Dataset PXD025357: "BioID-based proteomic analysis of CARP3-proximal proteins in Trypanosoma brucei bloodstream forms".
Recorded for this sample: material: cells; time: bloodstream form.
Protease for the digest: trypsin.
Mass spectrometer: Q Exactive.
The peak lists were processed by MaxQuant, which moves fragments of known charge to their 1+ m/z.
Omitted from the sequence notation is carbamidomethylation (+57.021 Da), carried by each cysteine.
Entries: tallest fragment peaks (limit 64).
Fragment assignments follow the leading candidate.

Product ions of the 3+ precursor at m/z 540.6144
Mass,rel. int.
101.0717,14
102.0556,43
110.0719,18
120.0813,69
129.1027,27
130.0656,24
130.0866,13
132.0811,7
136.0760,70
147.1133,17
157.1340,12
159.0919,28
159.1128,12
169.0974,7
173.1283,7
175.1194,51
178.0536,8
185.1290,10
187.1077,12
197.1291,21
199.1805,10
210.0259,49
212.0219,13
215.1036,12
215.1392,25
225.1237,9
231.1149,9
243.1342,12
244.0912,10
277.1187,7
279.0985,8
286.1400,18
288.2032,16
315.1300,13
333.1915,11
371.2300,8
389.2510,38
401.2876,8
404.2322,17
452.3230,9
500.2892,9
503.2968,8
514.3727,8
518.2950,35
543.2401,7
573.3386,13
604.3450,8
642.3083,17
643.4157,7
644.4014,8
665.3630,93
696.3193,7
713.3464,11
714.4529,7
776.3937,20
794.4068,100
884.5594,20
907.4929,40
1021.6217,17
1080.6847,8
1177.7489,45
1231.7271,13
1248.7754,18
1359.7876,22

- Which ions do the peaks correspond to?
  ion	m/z
y_1+ +R	175.1194
y_2+ +I	288.2032
y_3+ +T	389.2510
y_4+ +E	518.2950
y_5+ +F	665.3630
y_6+ +E	794.4068
y_7+ +I	907.4929
b_2+ +VD	215.1036
b_3+ +A	286.1400
b_6+ +LNE	642.3083
b_7+ +A	713.3464
y_4-H2O+	500.2892
y_6-H2O+	776.3937
b_7-NH3+	696.3193
a_2+	187.1077
internal-AL-CO	157.1340
internal-AL	185.1290
internal-TI-H2O	197.1291
internal-TI	215.1392
internal-IE-H2O	225.1237
internal-IE	243.1342
internal-NE	244.0912
internal-EF	277.1187
internal-NEA	315.1300
E immonium	102.0556
F immonium	120.0813

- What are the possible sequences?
  VDALNEAIEFETIR
Chance of being right: 0.99

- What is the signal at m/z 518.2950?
  Peak at m/z 518.2950, assigned y_4+: the last 4 residues (ETIR), charge 1+.

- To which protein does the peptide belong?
  SET domain-containing protein (Tb09.211.1620, Q38DZ4), residues 1081 to 1094.

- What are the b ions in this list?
  b2, b3, b6 and b7.

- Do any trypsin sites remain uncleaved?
  No, none.